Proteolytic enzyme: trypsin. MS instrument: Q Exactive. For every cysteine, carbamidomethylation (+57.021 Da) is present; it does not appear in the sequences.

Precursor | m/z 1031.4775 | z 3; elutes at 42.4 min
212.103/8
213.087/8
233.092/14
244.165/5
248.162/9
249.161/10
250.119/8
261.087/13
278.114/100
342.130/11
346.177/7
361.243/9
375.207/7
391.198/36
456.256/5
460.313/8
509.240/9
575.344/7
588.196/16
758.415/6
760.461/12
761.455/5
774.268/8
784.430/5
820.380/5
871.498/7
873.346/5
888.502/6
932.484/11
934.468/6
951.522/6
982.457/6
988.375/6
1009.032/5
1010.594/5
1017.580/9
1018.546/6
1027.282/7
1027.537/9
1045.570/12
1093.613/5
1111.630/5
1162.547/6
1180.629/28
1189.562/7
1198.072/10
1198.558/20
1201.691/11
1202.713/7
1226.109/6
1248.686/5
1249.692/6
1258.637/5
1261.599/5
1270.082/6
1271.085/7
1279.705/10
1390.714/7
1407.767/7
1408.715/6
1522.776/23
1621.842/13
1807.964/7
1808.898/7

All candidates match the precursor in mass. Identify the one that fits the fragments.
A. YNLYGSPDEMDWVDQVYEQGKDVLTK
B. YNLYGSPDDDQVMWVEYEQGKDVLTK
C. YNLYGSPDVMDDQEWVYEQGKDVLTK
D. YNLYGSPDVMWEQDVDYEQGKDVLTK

Best fit: A

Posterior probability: 0.99
Assignments: y2 (248.16), y3 (361.24), y4 (460.31), y5 (575.34), y7 (760.46), y8 (888.50), y10 (1180.63), y11 (1279.71), y12 (1407.77), y13 (1522.78), y14 (1621.84), y20^2 (1198.07), y22^2 (1270.08), b2 (278.11), b3 (391.20), y8-NH3 (871.50), y12-NH3 (1390.71), y20-NH3^2 (1189.56), b2-NH3 (261.09), a2 (250.12), internal-PD (213.09), internal-PDE (342.13), internal-PDEMD (588.20)